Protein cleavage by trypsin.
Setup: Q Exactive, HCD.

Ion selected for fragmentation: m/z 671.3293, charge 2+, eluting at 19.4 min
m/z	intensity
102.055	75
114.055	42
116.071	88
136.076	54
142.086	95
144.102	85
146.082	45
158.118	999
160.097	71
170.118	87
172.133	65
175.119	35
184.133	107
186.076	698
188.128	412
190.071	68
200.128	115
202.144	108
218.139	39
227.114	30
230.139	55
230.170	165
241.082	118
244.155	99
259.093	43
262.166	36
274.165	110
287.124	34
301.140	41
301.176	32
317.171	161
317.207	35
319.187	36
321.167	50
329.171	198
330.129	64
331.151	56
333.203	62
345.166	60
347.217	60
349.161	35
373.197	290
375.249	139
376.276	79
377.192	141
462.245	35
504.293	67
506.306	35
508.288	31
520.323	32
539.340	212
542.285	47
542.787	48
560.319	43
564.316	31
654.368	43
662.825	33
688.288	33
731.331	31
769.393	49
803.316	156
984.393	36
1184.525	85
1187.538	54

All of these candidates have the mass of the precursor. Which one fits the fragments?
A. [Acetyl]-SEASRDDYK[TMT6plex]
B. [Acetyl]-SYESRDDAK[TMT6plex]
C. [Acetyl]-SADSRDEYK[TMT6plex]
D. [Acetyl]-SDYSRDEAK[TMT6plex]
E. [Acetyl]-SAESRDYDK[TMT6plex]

Choose A, [Acetyl]-SEASRDDYK[TMT6plex].

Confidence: high
Labelled peaks:
mz,ion
539.340,y2
230.170,cleaved tag
803.316,b7
241.082,b2-H2O
376.276,y1
102.055,a1
330.129,b3
136.076,Imm-Y
769.393,y4
542.787,y7++ isotope
542.285,y7++
654.368,y3
259.093,b2
688.288,b6